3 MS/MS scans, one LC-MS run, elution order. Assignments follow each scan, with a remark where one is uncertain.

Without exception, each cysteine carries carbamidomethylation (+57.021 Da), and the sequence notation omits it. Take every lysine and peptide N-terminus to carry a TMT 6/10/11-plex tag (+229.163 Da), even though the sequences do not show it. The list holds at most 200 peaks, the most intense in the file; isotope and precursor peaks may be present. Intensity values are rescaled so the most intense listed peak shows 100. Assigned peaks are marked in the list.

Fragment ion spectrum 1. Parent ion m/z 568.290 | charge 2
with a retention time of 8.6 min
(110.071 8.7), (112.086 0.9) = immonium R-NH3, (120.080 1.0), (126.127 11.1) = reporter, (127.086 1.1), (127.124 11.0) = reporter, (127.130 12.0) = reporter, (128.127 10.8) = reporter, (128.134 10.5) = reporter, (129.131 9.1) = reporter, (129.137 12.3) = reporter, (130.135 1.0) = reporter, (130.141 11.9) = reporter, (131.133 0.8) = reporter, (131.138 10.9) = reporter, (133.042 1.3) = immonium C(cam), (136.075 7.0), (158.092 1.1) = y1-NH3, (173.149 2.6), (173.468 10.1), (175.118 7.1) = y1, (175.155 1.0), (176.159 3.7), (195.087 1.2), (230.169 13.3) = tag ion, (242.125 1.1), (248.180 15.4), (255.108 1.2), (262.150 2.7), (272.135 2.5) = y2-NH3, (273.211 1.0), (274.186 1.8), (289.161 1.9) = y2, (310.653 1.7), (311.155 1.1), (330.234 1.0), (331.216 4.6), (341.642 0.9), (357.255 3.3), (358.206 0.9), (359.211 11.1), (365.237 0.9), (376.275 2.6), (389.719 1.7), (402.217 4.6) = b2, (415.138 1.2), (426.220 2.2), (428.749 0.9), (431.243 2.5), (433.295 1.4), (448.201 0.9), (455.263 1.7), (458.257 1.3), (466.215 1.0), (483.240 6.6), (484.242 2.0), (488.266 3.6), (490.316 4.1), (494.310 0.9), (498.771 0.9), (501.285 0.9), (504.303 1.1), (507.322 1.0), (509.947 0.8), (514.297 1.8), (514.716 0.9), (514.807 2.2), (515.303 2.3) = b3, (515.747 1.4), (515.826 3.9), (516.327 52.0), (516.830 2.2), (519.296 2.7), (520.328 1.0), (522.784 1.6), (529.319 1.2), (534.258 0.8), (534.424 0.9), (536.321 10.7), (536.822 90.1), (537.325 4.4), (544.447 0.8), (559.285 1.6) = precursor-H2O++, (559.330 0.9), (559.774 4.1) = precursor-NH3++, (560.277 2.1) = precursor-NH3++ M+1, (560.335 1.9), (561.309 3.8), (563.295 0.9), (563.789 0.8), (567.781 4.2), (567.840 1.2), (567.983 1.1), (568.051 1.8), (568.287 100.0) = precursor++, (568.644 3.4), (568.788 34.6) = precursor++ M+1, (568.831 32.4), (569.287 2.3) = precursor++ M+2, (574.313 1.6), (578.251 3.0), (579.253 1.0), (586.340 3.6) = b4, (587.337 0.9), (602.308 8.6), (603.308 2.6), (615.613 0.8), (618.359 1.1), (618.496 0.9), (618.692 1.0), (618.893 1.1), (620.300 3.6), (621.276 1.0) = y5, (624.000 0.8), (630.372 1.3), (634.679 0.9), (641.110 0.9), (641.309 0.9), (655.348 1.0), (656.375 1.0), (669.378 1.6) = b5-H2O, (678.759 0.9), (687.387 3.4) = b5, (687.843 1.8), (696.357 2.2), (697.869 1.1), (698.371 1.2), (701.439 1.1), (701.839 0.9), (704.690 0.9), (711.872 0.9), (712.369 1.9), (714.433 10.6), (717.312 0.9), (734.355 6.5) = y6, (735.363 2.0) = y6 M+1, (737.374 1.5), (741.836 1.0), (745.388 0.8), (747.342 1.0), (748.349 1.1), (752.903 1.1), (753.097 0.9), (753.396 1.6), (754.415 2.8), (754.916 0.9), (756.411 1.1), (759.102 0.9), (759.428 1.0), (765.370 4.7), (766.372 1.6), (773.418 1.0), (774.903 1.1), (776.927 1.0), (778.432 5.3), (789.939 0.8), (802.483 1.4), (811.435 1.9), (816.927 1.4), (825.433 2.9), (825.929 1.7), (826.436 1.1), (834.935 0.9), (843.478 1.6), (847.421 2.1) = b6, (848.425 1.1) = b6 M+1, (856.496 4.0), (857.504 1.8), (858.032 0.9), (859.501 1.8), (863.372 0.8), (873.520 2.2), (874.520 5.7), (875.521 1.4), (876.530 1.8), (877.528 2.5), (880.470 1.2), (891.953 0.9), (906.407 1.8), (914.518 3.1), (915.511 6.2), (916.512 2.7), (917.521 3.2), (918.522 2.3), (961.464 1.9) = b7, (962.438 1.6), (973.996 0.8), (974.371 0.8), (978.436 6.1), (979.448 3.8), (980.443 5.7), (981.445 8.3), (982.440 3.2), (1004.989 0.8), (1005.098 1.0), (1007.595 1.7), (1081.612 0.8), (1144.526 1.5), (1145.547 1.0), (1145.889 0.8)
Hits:
1. GDIATCNR (confidence 85%)
Calculated mass: 1134.5654 Da
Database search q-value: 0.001
Protein match: Uncharacterized protein (CTHT_0025180, G0S5W6)

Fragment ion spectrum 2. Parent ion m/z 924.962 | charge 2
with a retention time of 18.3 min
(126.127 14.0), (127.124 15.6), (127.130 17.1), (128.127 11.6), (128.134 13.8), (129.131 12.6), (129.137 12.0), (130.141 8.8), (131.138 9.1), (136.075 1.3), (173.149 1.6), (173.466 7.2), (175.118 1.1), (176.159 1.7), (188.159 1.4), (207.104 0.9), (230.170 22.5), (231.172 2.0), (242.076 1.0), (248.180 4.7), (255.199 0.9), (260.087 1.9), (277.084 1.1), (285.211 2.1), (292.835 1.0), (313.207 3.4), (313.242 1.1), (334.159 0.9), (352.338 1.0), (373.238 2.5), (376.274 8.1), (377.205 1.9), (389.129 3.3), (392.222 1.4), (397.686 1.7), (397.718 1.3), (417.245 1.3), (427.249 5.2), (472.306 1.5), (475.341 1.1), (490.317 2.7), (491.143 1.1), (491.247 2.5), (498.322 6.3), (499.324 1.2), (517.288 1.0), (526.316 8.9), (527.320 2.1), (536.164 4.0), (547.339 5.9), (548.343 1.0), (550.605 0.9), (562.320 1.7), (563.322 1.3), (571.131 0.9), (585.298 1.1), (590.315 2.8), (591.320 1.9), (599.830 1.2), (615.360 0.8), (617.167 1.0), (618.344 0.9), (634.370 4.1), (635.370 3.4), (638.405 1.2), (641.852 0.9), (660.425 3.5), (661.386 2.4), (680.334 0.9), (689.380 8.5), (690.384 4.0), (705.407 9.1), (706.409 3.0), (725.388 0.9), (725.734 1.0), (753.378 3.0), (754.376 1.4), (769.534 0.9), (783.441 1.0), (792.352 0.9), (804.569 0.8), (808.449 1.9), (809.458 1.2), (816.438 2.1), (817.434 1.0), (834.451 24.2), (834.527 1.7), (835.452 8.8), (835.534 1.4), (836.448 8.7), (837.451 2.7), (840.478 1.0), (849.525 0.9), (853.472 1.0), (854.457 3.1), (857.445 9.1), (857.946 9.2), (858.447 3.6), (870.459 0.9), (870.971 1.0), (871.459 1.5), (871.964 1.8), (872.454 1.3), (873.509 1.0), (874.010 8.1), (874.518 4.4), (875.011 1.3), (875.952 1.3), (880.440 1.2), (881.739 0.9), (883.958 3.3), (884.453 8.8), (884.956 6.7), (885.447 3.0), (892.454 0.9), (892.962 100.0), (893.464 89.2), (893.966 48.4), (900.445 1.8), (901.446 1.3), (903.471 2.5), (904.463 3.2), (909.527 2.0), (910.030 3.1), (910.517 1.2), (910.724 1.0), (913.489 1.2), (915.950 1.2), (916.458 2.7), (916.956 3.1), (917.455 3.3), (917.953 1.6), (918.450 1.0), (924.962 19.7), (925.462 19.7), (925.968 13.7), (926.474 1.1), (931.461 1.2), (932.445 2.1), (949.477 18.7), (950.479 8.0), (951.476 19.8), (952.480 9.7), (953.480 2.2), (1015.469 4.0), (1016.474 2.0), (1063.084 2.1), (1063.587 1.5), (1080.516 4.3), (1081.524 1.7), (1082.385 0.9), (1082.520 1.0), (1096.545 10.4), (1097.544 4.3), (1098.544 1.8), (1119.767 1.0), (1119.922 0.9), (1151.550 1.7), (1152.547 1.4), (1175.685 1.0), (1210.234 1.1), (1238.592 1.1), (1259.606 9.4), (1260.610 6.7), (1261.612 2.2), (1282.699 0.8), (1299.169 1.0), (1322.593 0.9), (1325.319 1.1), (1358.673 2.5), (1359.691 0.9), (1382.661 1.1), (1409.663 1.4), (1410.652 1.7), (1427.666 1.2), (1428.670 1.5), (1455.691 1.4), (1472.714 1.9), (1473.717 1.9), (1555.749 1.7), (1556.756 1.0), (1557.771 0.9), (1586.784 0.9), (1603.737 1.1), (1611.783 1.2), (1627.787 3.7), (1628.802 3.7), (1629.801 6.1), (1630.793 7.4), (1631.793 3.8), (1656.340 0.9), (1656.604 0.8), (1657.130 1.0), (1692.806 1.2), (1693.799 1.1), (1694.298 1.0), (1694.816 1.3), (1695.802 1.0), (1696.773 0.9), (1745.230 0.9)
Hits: no reliable match

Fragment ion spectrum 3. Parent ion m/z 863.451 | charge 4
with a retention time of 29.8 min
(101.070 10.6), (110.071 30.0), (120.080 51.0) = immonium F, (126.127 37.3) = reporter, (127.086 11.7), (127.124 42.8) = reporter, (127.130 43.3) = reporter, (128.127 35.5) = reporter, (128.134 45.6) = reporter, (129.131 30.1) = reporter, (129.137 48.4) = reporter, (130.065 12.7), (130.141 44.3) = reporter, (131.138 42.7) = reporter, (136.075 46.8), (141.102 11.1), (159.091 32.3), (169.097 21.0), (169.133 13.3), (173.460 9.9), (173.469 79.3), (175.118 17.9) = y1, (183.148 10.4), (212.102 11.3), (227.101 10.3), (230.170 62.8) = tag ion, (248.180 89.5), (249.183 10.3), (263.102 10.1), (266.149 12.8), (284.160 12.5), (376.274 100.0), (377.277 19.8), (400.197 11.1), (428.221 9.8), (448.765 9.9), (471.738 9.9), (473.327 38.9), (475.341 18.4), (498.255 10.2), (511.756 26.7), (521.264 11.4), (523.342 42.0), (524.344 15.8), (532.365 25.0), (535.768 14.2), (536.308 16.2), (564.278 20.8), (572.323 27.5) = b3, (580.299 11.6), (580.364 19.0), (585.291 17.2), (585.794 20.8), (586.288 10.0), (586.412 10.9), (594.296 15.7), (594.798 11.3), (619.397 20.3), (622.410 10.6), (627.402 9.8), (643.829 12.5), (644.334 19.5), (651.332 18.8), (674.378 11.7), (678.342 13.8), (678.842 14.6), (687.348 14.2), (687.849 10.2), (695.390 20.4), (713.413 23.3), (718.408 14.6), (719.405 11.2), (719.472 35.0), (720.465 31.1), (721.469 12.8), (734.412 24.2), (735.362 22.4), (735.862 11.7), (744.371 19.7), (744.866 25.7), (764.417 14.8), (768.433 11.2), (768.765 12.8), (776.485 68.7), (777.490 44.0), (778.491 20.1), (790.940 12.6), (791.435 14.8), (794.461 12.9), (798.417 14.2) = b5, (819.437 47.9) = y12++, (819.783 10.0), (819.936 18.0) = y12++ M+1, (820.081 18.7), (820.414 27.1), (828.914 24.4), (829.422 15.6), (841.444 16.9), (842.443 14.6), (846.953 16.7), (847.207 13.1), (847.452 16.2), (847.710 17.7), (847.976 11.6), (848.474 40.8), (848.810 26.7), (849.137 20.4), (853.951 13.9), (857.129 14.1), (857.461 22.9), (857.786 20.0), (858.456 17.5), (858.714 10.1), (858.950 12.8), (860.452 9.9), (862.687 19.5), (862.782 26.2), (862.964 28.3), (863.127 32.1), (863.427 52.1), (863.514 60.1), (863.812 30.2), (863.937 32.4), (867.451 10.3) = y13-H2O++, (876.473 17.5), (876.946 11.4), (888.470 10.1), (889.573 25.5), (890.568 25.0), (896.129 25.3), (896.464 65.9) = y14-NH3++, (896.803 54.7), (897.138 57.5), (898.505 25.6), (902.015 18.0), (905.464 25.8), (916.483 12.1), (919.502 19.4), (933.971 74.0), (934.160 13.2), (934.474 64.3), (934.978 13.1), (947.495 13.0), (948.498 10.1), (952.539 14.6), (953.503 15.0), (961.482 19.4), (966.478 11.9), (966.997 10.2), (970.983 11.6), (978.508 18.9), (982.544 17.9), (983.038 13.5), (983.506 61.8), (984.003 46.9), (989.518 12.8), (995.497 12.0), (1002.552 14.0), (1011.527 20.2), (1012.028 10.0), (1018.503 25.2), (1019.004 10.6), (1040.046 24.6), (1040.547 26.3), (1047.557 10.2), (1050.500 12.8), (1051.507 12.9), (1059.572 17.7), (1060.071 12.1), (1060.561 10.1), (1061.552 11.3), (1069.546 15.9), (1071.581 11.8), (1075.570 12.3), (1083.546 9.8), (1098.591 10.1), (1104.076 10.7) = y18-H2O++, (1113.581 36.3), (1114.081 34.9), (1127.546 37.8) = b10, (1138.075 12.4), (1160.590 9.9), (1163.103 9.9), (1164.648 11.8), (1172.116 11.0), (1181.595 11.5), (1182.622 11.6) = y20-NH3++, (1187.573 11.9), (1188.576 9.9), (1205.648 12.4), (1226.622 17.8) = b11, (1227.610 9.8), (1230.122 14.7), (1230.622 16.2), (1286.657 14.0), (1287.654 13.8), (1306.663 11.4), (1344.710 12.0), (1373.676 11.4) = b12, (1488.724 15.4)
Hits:
1. NDLPEGSAGGVFIVGGNGKIDIDNTFETR (confidence 90%)
Calculated mass: 3449.7833 Da
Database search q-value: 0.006
Protein match: Vacuolar ATP synthase subunit e-like protein (CTHT_0012830, G0S198)

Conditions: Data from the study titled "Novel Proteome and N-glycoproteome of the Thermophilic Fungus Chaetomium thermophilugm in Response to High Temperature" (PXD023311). Organism: Thermochaetoides thermophila. Conditions of this sample: strain: CGMCC 3.17990; material: mycelium; medium: CCM medium; time: 3 days growth; temperature: 30, 50 and 55 °C mixed in one TMT set; fraction: 12. enzyme=trypsin. Recorded with HCD fragmentation (instrument: Q Exactive Plus).